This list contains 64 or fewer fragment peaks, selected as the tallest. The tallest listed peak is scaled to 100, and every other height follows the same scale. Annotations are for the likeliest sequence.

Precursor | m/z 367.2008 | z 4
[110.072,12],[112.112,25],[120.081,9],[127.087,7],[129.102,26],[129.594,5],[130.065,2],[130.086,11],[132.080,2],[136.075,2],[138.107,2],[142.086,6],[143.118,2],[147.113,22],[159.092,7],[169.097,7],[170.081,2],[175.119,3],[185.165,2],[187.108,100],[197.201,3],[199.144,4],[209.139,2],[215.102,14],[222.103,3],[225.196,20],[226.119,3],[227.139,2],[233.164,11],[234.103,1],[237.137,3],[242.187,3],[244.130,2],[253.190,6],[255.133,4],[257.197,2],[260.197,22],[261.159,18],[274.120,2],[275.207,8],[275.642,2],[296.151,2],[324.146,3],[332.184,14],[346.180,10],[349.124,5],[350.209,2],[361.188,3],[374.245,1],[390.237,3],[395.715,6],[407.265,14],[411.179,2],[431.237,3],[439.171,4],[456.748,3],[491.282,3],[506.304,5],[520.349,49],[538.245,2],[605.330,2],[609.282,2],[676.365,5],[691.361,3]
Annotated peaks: 147.113 [y1], 275.207 [y2], 138.107 [y2++], 390.237 [y3], 491.282 [y4], 605.330 [y5], 676.365 [y6], 456.748 [y8++], 253.190 [b2], 691.361 [b5], 346.180 [b5++], 395.715 [b6++], 431.237 [b7++], 129.102 [y1-H2O], 130.086 [y1-NH3], 257.197 [y2-H2O], 129.594 [y2-NH3++], 187.108 [y3-NH3++], 237.137 [y4-H2O++], 350.209 [b3-H2O], 112.112 [a1], 225.196 [a2], 244.130 [DK internal], 296.151 [WH-CO internal], 324.146 [WH internal], 439.171 [DWH internal], 110.072 [immonium H], 159.092 [immonium W]
Proposed peptide: [Delta:H(2)C(2)]-ILDWHVANTDKK, leaning
Precursor neutral mass: 1464.774 Da

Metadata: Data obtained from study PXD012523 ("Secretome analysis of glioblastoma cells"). Species of origin: Homo sapiens. Sample conditions: strain: LN308 glioblastoma cell line; material: conditioned medium (secretome); medium: serum-free DMEM; extract: ethanol-precipitated proteins, tryptic digest. The sample was digested using trypsin. MS/MS on Q Exactive, fragmentation by HCD.